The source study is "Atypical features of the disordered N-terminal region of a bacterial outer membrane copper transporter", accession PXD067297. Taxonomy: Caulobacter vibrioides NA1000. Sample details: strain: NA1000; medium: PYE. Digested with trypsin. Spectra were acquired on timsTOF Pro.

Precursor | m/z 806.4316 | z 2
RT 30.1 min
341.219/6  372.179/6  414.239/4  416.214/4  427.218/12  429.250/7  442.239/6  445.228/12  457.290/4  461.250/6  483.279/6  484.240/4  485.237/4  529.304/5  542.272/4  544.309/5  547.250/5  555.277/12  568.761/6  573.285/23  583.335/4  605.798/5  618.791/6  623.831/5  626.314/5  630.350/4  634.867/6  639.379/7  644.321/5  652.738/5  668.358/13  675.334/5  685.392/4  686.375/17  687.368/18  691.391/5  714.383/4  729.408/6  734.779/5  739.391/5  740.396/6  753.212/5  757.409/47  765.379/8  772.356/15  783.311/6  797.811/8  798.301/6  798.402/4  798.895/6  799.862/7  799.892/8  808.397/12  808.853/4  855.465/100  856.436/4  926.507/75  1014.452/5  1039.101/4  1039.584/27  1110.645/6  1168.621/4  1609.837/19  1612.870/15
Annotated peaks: y4 = 461.250; y8 = 855.465; y9 = 926.507; y10 = 1039.584; y14++ = 691.391; b4 = 445.228; b6 = 573.285; b7 = 686.375; b8 = 757.409; b4-H2O = 427.218; b5-H2O = 484.240; b6-H2O = 555.277; b7-H2O = 668.358; b8-H2O = 739.391; a8 = 729.408
Top candidate: TQ[Deamidated]ITGAIAPPTVQGTR (confidence 90%)
PTMs: deamidation on Q2; Elemental formula: C69H118N20O24; Calculated mass: 1610.8628 Da; Error: -8.8 ppm; Share of listed intensity explained: 54%; Cleavages seen: 6 of 15; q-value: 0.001; Protein's organism: Caulobacter vibrioides; Order not shown by the fragments: T1-Q2, I3-T4, G5-A6, P9-V12, Q13-R16